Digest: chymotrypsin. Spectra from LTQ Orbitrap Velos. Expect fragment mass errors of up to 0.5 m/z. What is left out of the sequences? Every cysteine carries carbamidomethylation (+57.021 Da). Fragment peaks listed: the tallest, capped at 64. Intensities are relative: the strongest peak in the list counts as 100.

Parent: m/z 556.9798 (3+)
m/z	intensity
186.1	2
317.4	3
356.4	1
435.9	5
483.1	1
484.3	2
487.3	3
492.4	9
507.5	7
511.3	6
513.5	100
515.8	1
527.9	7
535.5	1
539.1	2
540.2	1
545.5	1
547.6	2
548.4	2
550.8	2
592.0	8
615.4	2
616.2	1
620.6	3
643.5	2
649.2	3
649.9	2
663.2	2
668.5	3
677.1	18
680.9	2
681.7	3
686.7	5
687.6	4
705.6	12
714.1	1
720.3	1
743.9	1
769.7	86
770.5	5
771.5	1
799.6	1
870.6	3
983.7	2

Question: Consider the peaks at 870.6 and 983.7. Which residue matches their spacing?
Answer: A difference of 113.1 is observed; it matches leucine or isoleucine (L/I), residue mass 113.1.

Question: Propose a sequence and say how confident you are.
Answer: NGKNIEDVIAQGIGKL
Chance of being right: 0.99

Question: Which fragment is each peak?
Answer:
  317.4 y3
  435.9 b8(2+)
  487.3 y5
  492.4 b9(2+)
  507.5 y10(2+)
  513.5 b15(3+)
  527.9 b10(2+)
  592.0 b11(2+)
  615.4 y6
  616.2 y6 isotope
  620.6 b12(2+)
  677.1 b13(2+)
  686.7 y7
  705.6 b14(2+)
  769.7 b15(2+)
  799.6 y8
  870.6 b8
  983.7 b9

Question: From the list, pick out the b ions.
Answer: b8, b9, b10, b11, b12, b13, b14 and b15.